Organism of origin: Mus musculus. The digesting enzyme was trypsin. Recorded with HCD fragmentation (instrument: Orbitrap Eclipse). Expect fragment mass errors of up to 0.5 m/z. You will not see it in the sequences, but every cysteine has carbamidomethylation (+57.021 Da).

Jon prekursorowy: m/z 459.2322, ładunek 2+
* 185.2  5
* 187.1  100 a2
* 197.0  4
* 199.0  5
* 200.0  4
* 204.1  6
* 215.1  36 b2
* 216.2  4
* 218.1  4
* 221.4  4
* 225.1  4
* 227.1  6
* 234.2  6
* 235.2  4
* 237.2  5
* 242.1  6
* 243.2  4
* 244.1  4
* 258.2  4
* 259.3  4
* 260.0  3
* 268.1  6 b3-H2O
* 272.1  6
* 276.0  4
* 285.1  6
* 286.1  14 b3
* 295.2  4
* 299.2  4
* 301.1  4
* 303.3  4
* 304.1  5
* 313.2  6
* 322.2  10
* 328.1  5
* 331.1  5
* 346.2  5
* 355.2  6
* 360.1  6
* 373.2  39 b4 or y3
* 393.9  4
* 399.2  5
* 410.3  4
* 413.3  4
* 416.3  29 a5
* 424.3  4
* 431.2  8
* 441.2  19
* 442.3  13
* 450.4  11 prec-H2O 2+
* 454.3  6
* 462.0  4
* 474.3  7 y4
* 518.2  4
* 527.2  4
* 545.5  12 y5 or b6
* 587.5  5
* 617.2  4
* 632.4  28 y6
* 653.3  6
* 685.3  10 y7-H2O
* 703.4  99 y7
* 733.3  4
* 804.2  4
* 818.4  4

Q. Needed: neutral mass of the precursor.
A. 916.450 Da, obtained as 2 × (m/z − 1.00728).

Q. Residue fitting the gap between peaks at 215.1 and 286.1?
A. The spacing comes out at 71.0. That corresponds to alanine (A), residue mass 71.0.

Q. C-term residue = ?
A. That is lysine (K).

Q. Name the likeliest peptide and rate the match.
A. DVASATPEK
Estimated confidence: 99%
Other possibilities: n/a

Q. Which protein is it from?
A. Polymerase delta-interacting protein 2 (Poldip2, Q91VA6), residues 106 to 114.

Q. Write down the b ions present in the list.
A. b2 and b3.

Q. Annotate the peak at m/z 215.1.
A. At m/z 215.1 the ion is b2, which denotes the first 2 residues (DV), charge 1+.

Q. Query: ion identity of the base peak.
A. m/z: 187.1 | Ion: a2 | Description: the first 2 residues (DV), charge 1+, minus CO